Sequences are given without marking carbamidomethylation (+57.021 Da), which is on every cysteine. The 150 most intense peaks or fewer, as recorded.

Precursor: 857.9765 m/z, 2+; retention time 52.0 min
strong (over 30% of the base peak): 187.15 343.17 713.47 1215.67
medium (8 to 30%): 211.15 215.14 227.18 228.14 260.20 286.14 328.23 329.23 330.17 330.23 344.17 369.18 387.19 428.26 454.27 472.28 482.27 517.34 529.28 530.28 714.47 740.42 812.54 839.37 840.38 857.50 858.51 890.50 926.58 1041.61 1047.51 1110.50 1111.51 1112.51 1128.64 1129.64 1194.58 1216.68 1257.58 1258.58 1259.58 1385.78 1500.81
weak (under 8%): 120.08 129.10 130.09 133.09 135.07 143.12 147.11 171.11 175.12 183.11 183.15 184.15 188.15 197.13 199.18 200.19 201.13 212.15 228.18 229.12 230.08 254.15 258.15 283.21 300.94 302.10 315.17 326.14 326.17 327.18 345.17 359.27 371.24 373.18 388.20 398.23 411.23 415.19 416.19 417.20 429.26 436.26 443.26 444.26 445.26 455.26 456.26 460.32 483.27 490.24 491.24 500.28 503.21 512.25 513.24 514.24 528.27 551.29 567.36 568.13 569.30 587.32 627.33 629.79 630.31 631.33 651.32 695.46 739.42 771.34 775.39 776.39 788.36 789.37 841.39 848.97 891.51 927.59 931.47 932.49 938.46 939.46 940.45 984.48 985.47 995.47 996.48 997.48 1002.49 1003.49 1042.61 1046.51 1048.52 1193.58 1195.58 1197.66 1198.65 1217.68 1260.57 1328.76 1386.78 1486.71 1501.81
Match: TLN[+0.9840]GLSSDNVPVGTVLK, probability 99%
PTMs: deamidation on N3 | Chemical formula: C74H127N19O27 | Precursor mass error: +13.7 ppm | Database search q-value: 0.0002 | Measured neutral mass: 1713.938 Da | Stretches of unproven order: T1-L2, P11-V12
Marked peaks: [(129.10, "y1-H2O"), (130.09, "y1-NH3"), (143.12, "GL-CO internal"), (147.11, "y1"), (171.11, "GL internal"), (183.11, "LS-H2O internal"), (187.15, "a2"), (188.15, "a2 isotope"), (197.13, "b2-H2O"), (201.13, "LS internal"), (215.14, "b2"), (229.12, "LN[+0.9840] internal"), (230.08, "DN internal"), (254.15, "PVG internal"), (258.15, "GLS internal"), (260.20, "y2"), (286.14, "LN[+0.9840]G internal"), (330.17, "b3"), (359.27, "y3"), (369.18, "b4-H2O"), (373.18, "N[+0.9840]GLS internal"), (387.19, "b4"), (388.20, "b4 isotope"), (454.27, "PVGTV internal"), (460.32, "y4"), (472.28, "a5"), (482.27, "b5-H2O"), (483.27, "b5-H2O isotope"), (500.28, "b5"), (517.34, "y5"), (567.36, "PVGTVL internal"), (569.30, "b6-H2O"), (695.46, "y7-H2O"), (713.47, "y7"), (714.47, "y7 isotope"), (812.54, "y8"), (848.97, "precursor-H2O^2"), (926.58, "y9"), (927.59, "y9 isotope"), (984.48, "b10-H2O"), (985.47, "b10-H2O isotope"), (1002.49, "b10"), (1003.49, "b10 isotope"), (1041.61, "y10"), (1042.61, "y10 isotope"), (1128.64, "y11"), (1129.64, "y11 isotope"), (1197.66, "y12-H2O"), (1198.65, "y12-NH3"), (1215.67, "y12"), (1216.68, "y12 isotope"), (1217.68, "y12 2nd isotope"), (1328.76, "y13"), (1385.78, "y14"), (1386.78, "y14 isotope"), (1500.81, "y15"), (1501.81, "y15 isotope")]

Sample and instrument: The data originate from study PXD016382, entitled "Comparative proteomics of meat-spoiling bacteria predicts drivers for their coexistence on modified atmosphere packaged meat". Conditions of this sample: material: bacterial cells; medium: meat simulation medium; time: exponential growth phase. The digestion used trypsin. Acquired on Q Exactive HF-X with HCD.